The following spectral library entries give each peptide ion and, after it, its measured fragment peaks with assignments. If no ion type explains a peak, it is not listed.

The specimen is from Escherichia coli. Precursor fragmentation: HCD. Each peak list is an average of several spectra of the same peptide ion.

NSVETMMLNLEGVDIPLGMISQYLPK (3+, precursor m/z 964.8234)
129.102 28 y1-H2O
130.086 8 y1-NH3
136.076 12 Imm-Y
147.112 17 y1
157.097 9 internal GV
174.088 8 a2
187.071 5 internal EG
201.124 14 internal IS
202.082 12 b2
216.098 11 internal SQ
226.155 16 y2-H2O
244.165 71 y2
268.165 35 internal PLG
272.124 13 internal GVD
283.141 14 b3-H2O
284.124 6 b3-NH3
300.155 10 internal LEG
301.151 21 b3
326.171 11 internal DIP
357.176 9 internal NLE
357.250 12 y3
379.161 12 internal SQY
401.166 10 internal EGVD
513.228 9 b5-H2O
520.314 9 y4
531.244 9 b5
599.322 8 internal PLGMIS
623.847 12 y11++
624.349 12 y11++ 13C
644.270 15 b6-H2O
662.282 13 b6
735.404 25 y6
848.487 13 y7
979.523 10 y8
1020.451 10 b9
1036.549 42 y9
1133.533 15 b10
1149.632 12 y10
1246.687 100 y11
1474.793 9 y13
Confidence: almost certain, 99%